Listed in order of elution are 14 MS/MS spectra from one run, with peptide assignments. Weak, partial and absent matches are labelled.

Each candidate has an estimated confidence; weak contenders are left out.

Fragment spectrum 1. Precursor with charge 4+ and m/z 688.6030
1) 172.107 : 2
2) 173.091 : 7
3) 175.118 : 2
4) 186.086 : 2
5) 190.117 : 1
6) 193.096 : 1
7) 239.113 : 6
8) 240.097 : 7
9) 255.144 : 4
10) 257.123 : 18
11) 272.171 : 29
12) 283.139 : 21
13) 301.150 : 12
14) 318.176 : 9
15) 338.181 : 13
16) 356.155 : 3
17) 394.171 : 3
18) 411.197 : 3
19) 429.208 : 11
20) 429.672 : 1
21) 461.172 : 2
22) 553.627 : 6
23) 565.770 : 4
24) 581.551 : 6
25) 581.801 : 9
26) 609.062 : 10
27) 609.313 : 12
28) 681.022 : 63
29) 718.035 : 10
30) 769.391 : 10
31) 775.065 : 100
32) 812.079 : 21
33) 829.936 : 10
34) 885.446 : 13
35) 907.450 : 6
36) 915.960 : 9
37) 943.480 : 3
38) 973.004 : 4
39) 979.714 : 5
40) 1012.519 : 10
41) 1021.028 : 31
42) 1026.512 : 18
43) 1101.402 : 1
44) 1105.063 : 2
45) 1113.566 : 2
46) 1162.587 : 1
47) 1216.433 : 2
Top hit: TAQQPGQPLGDTEQQPRPAPRPEPR
ID confidence: 0.90
Mods: none
Explained intensity: 66%
Order not shown by the fragments: T1-A2, G6-Q7, P8-L9, G10-D11, T12-E23
Fragment assignments:
* 173.091 = b2
* 175.118 = y1
* 186.086 = GQ internal
* 255.144 = y2-NH3
* 257.123 = QQ internal
* 272.171 = y2
* 283.139 = b3-H2O
* 301.150 = b3
* 411.197 = b4-H2O
* 429.208 = b4
* 553.627 = y14+++
* 681.022 = y18+++
* 775.065 = y21+++
* 829.936 = y14++
* 907.450 = y16-NH3++
* 915.960 = y16++
* 1012.519 = y18-NH3++
* 1021.028 = y18++
* 1105.063 = y20-NH3++
* 1113.566 = y20++

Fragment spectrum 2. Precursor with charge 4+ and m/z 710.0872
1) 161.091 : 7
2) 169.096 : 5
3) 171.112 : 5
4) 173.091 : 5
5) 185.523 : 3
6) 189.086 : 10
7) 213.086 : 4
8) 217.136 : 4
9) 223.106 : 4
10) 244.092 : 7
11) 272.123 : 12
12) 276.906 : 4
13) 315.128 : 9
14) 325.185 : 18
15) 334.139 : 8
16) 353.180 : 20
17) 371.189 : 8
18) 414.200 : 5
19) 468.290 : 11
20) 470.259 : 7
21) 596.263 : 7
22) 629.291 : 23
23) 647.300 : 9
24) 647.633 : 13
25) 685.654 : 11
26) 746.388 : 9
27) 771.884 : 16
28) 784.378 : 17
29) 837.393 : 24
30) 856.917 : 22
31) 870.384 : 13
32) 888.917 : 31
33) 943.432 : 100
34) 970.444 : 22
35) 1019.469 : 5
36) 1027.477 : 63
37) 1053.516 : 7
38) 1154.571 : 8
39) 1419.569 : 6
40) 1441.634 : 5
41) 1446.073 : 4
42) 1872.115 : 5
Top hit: EAAVVADQPAPDAGAARDAEADYDAHLK
ID confidence: 0.90
Mods: none
Explained intensity: 65%
Order not shown by the fragments: E1-A3, A6-Q8, P9-A10, P11-D12, A13-A19, E20-D24, A25-K28
Fragment assignments:
* 169.096 = PA internal
* 171.112 = AV internal
* 173.091 = a2
* 213.086 = PD internal
* 244.092 = DQ internal
* 272.123 = b3
* 315.128 = ADQ internal
* 353.180 = b4-H2O
* 371.189 = b4
* 468.290 = y4
* 470.259 = b5
* 629.291 = y18+++
* 784.378 = b8
* 837.393 = y16++
* 888.917 = b19++
* 943.432 = y18++
* 970.444 = y19-NH3++
* 1027.477 = y20++

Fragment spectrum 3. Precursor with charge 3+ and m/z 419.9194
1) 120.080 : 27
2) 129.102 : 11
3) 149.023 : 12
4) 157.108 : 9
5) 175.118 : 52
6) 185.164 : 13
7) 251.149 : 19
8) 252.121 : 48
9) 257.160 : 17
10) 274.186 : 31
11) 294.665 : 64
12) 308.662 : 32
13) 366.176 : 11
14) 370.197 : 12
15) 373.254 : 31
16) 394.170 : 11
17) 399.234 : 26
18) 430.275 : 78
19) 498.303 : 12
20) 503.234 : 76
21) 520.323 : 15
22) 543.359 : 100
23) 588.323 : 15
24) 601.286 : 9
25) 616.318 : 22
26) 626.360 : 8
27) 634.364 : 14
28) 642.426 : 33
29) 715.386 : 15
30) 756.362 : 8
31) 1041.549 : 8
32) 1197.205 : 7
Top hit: HLHDIVLGVVR
ID confidence: 0.99
Mods: none
Explained intensity: 71%
Order not shown by the fragments: H1-L2, H3-D4
Fragment assignments:
* 157.108 = y1-H2O
* 175.118 = y1
* 251.149 = b2
* 252.121 = b4++
* 257.160 = y2-NH3
* 274.186 = y2
* 308.662 = b5++
* 366.176 = LHD internal
* 370.197 = b3-H2O
* 373.254 = y3
* 430.275 = y4
* 503.234 = b4
* 543.359 = y5
* 588.323 = a5
* 616.318 = b5
* 642.426 = y6
* 715.386 = b6

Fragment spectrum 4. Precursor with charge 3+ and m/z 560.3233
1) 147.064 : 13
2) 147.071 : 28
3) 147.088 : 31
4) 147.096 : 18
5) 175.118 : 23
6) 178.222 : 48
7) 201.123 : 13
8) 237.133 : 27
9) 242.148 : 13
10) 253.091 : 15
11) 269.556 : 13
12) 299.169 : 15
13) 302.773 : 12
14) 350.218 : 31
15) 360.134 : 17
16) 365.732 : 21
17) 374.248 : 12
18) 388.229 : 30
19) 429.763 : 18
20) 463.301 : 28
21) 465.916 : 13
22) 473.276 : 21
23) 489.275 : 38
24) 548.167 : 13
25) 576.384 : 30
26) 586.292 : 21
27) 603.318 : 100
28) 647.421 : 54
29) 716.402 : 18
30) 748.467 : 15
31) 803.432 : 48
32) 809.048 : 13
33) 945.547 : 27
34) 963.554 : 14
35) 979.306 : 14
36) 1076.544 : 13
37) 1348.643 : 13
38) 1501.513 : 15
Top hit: VHLLLATQSLNTGGVR
ID confidence: 0.99
Mods: none
Explained intensity: 64%
Order not shown by the fragments: V1-H2, G13-V15
Fragment assignments:
* 175.118 = y1
* 201.123 = SL internal
* 237.133 = b2
* 350.218 = b3
* 365.732 = b7-H2O++
* 388.229 = y4
* 429.763 = b8-H2O++
* 463.301 = b4
* 473.276 = b9-H2O++
* 489.275 = y5
* 576.384 = b5
* 586.292 = y6-NH3
* 603.318 = y6
* 647.421 = b6
* 716.402 = y7
* 748.467 = b7
* 803.432 = y8
* 945.547 = b9-H2O
* 963.554 = b9

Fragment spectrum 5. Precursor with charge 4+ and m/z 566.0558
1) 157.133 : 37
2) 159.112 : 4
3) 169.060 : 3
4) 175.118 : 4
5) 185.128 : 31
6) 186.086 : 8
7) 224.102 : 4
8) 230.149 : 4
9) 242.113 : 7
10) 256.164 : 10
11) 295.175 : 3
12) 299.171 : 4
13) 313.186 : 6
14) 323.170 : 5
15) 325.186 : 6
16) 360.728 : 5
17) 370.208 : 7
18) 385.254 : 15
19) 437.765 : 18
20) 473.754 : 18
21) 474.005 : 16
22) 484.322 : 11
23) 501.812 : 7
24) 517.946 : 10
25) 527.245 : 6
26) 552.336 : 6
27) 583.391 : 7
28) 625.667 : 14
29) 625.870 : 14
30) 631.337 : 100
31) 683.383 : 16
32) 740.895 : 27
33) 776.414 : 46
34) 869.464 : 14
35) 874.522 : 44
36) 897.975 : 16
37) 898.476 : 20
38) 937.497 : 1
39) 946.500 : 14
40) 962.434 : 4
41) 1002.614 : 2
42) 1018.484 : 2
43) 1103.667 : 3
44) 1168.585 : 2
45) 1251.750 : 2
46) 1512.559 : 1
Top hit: ALANPGSVADDFTKPGHVVPLR
ID confidence: 0.99
Mods: none
Explained intensity: 86%
Order not shown by the fragments: A1-L2, S7-V8, P15-G16, P20-L21
Fragment assignments:
* 157.133 = a2
* 175.118 = y1
* 185.128 = b2
* 186.086 = AN internal
* 224.102 = PGS-H2O internal
* 230.149 = TK internal
* 242.113 = PGS internal
* 256.164 = b3
* 299.171 = LAN internal
* 360.728 = y6++
* 370.208 = b4
* 385.254 = y3
* 437.765 = y8++
* 484.322 = y4
* 501.812 = y9++
* 517.946 = y14+++
* 527.245 = PGSVAD internal
* 552.336 = y10++
* 583.391 = y5
* 625.870 = y11++
* 631.337 = y18+++
* 683.383 = y12++
* 740.895 = y13++
* 776.414 = y14++
* 869.464 = y16++
* 874.522 = y8
* 897.975 = y17++
* 898.476 = y17++ M+1
* 937.497 = y18-H2O++
* 946.500 = y18++
* 1002.614 = y9
* 1103.667 = y10

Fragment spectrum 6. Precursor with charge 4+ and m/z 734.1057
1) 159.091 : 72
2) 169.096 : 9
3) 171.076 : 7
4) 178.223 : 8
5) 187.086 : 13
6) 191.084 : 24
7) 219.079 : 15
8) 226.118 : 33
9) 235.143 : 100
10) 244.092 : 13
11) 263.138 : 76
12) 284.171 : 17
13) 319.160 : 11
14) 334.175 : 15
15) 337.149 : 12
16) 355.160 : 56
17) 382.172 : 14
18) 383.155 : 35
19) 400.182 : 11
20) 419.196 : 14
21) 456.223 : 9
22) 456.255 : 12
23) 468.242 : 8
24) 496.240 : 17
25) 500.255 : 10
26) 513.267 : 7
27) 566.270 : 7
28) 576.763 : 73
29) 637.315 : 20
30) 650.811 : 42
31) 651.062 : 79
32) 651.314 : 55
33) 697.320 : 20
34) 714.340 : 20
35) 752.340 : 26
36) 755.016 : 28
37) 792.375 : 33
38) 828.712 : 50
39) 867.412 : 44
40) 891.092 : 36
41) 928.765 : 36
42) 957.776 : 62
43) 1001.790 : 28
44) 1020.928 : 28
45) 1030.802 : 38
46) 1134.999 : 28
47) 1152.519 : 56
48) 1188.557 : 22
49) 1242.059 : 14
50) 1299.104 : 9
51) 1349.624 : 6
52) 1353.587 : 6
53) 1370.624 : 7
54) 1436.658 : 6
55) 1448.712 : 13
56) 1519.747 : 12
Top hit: YVAPQLADTGRYEVFAPTMADHNGGPR
ID confidence: 0.90
Mods: none
Explained intensity: 45%
Order not shown by the fragments: Y1-V2, P4-Q5, L6-V14, F15-A16, P17-A20, N23-R27
Fragment assignments:
* 235.143 = a2
* 263.138 = b2
* 319.160 = y6++
* 334.175 = b3
* 500.255 = y5
* 576.763 = y11++
* 637.315 = y6
* 650.811 = y24++++
* 651.062 = y24++++ M+1
* 651.314 = y24++++ M+2
* 752.340 = y7
* 792.375 = y22+++
* 867.412 = y24+++
* 891.092 = y25+++
* 1152.519 = y11
* 1353.587 = y13-NH3
* 1370.624 = y13

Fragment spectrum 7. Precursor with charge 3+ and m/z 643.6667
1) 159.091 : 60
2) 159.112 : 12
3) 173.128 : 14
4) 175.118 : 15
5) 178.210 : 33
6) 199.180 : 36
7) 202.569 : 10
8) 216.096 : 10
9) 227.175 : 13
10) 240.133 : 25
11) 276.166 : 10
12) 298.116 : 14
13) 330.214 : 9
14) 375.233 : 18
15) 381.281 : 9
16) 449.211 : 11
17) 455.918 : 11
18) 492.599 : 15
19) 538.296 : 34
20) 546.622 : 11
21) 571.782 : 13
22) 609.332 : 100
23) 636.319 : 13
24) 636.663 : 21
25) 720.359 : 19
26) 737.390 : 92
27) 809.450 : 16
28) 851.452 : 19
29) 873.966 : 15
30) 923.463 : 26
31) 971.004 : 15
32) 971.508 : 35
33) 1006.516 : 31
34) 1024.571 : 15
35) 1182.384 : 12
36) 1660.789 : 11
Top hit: ASVLKYTNEWQAYVTR
ID confidence: 0.90
Mods: none
Explained intensity: 54%
Order not shown by the fragments: A1-E9
Fragment assignments:
* 159.091 = Imm-W
* 175.118 = y1
* 216.096 = TN internal
* 240.133 = b3-H2O
* 276.166 = y2
* 375.233 = y3
* 538.296 = y4
* 609.332 = y5
* 720.359 = y6-NH3
* 737.390 = y6
* 923.463 = y7
* 1006.516 = b9

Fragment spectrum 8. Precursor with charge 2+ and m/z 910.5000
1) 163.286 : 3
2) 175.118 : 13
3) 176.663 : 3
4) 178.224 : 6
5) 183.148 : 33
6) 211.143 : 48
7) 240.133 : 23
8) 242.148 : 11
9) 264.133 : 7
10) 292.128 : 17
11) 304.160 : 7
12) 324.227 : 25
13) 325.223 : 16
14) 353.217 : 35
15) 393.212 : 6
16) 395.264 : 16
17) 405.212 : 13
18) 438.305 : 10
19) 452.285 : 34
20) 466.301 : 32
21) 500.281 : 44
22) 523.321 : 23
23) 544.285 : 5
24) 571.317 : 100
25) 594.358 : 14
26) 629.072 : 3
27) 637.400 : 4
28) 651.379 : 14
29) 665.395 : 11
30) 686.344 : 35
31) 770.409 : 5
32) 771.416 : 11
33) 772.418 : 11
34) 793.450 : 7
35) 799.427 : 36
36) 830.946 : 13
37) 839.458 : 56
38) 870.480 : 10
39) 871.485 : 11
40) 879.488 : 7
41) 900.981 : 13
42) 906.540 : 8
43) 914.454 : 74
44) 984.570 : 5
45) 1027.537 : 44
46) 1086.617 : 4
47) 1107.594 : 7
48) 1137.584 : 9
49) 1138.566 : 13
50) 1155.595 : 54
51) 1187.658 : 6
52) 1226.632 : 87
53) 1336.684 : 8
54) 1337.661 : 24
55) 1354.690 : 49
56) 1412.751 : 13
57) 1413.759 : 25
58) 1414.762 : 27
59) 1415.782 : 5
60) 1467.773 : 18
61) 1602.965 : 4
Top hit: AAPLLQAQIDIDAPVER
ID confidence: 0.99
Mods: none
Explained intensity: 82%
Order not shown by the fragments: P14-V15
Fragment assignments:
* 175.118 = y1
* 183.148 = PL-CO internal
* 211.143 = PL internal
* 240.133 = b3
* 242.148 = LQ internal
* 304.160 = y2
* 324.227 = PLL internal
* 325.223 = a4
* 353.217 = b4
* 395.264 = APLL internal
* 438.305 = a5
* 452.285 = PLLQ internal
* 466.301 = b5
* 500.281 = y4
* 523.321 = PLLQA internal
* 571.317 = y5
* 594.358 = b6
* 637.400 = a7
* 651.379 = PLLQAQ internal
* 665.395 = b7
* 686.344 = y6
* 793.450 = b8
* 799.427 = y7
* 830.946 = y15-NH3++
* 839.458 = y15++
* 906.540 = b9
* 914.454 = y8
* 1027.537 = y9
* 1137.584 = y10-H2O
* 1138.566 = y10-NH3
* 1155.595 = y10
* 1226.632 = y11
* 1336.684 = y12-H2O
* 1337.661 = y12-NH3
* 1354.690 = y12
* 1467.773 = y13

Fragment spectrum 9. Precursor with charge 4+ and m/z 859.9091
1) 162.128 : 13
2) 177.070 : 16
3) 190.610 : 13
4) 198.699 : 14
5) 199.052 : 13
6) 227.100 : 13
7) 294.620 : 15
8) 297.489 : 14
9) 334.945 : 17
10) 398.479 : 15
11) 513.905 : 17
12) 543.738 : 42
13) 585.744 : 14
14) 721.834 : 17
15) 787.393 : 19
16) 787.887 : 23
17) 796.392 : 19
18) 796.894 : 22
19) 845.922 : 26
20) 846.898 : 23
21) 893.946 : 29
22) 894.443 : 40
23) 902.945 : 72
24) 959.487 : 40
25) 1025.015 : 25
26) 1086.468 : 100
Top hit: EWDVLLHADRDGALVNLMNSTPDGDYQTYK
ID confidence: 0.60
Fragment assignments:
* 543.738 = y9++
* 585.744 = y10-NH3++
* 787.393 = b14-H2O++
* 787.887 = b14-NH3++
* 796.392 = b14++
* 796.894 = b14++ M+1
* 845.922 = b15++
* 893.946 = b16-H2O++
* 894.443 = b16-NH3++
* 902.945 = b16++
* 959.487 = b17++
* 1025.015 = b18++
* 1086.468 = y9

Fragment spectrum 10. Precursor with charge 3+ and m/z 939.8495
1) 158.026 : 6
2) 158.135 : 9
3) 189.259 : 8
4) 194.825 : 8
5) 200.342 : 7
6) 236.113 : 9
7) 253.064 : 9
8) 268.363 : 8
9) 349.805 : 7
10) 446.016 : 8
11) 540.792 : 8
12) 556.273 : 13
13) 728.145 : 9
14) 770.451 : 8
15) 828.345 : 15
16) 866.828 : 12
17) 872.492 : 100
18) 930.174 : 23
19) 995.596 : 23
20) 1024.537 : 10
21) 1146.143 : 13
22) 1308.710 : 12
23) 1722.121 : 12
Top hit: SDAPRGEDAVLVAVQAALAGRPGVLTGAR
ID confidence: 0.60
Fragment assignments:
* 556.273 = b11++
* 770.451 = y8
* 828.345 = b8
* 872.492 = y27+++
* 995.596 = y21++
* 1024.537 = b21++
* 1146.143 = y24++

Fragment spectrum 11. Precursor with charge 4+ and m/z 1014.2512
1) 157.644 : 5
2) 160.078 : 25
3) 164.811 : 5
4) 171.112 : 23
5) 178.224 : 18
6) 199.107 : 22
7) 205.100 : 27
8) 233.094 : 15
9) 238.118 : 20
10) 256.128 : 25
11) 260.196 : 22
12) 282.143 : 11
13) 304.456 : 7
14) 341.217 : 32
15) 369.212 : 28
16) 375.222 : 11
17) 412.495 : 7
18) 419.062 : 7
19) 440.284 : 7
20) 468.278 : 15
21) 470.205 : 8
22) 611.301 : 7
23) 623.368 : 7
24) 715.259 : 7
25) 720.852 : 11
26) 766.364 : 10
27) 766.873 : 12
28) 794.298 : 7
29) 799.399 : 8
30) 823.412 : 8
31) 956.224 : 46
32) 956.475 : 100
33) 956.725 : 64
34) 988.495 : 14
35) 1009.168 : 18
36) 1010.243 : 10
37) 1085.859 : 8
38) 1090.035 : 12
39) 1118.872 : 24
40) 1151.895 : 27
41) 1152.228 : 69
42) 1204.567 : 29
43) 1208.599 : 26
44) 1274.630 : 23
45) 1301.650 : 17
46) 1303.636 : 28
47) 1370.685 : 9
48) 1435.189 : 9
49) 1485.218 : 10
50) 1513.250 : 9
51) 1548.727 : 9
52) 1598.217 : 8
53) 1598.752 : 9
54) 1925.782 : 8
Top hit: MTPTGIVTNDGVEHPVDIVVYATGFHVTDSYTYVDIK
ID confidence: 0.90
Mods: none
Explained intensity: 67%
Order not shown by the fragments: M1-T2, P3-T4, G5-I6, T8-H14, P15-F25, T28-D29, S30-V34, I36-K37
Fragment assignments:
* 205.100 = a2
* 233.094 = b2
* 238.118 = PTG-H2O internal
* 256.128 = PTG internal
* 260.196 = y2
* 369.212 = PTGI internal
* 375.222 = y3
* 468.278 = PTGIV internal
* 470.205 = b5-H2O
* 720.852 = y12++
* 766.364 = b15-H2O++
* 766.873 = b15-H2O++ M+1
* 956.224 = y35++++
* 956.475 = y35++++ M+1
* 956.725 = y35++++ M+2
* 988.495 = y8
* 1118.872 = y30+++
* 1151.895 = y31+++
* 1152.228 = y31+++ M+1
* 1204.567 = y10
* 1208.599 = y33+++
* 1274.630 = y35+++
* 1301.650 = y23++
* 1303.636 = y11

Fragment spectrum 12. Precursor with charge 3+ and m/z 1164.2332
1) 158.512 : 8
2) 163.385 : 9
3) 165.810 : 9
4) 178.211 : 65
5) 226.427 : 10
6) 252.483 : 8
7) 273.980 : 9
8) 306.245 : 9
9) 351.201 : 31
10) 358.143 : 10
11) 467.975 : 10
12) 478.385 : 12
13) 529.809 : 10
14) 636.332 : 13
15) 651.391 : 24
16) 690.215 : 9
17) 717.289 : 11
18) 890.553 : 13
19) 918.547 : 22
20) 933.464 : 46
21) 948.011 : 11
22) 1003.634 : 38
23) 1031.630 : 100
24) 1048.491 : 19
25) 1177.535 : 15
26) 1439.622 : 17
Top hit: RLPNGLGPLLPMESNGEYIDFEDPAEDAVFGK
ID confidence: 0.90
Mods: none
Explained intensity: 65%
Order not shown by the fragments: R1-L6, G7-L9, P11-I19, D20-F21, P24-E26, D27-V29, F30-K32
Fragment assignments:
* 351.201 = y3
* 358.143 = PME internal
* 636.332 = y6
* 651.391 = b6
* 890.553 = a9
* 918.547 = b9
* 933.464 = y9
* 1003.634 = a10
* 1031.630 = b10
* 1048.491 = y10
* 1177.535 = y11
* 1439.622 = y13

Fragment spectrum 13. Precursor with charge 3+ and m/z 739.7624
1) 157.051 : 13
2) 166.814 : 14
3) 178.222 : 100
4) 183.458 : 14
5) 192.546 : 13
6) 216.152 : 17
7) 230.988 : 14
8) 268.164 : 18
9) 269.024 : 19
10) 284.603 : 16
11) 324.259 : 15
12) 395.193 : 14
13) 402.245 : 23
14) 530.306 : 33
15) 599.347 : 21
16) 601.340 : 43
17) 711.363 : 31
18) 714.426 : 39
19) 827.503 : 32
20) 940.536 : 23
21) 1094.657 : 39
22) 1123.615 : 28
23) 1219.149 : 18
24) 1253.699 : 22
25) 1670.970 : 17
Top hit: GIPLPAFGDAIAPGIILAQGIGR
ID confidence: 0.90
Mods: none
Explained intensity: 40%
Order not shown by the fragments: G1-P3, L4-A12, P13-I15, G20-R23
Fragment assignments:
* 268.164 = b3
* 402.245 = y4
* 530.306 = y5
* 601.340 = y6
* 714.426 = y7
* 827.503 = y8
* 1094.657 = y11
* 1123.615 = b12

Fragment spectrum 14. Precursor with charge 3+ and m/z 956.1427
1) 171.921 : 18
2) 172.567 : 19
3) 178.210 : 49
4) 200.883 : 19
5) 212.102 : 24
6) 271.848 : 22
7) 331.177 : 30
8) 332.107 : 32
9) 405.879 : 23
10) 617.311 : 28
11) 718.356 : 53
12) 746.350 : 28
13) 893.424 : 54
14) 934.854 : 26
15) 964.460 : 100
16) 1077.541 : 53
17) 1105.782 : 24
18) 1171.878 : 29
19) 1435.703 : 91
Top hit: TDDLLQAVYAAAAQPGGFIAFEQWQR
ID confidence: 0.90
Mods: none
Explained intensity: 64%
Order not shown by the fragments: T1-D3, L4-Q14, P15-F18, Q23-R26
Fragment assignments:
* 212.102 = PGG internal
* 332.107 = b3
* 617.311 = y4
* 718.356 = y12++
* 746.350 = y5
* 893.424 = y6
* 964.460 = y7
* 1077.541 = y8
* 1435.703 = y12

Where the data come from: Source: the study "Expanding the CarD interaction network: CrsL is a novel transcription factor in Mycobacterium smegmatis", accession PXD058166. The sample is from Mycolicibacterium smegmatis. Anti-FLAG M2 resin immunoprecipitation from lysates, elution with 3x FLAG peptide, tryptic digestion; nanoLC on Acclaim PepMap100 50 cm column coupled to Orbitrap Fusion Lumos, label-free. Experimental condition: material: cells; genotype: ApeB-FLAG; treatment: anhydrotetracycline induction; dose: 10 ng/mL anhydrotetracycline; time: stationary phase (24 h); medium: Middlebrook 7H9 with 0.2% glycerol and 0.05% Tween 80; extract: anti-FLAG immunoprecipitation eluate. Protease used: trypsin. MS/MS on Orbitrap Fusion Lumos, fragmentation by HCD.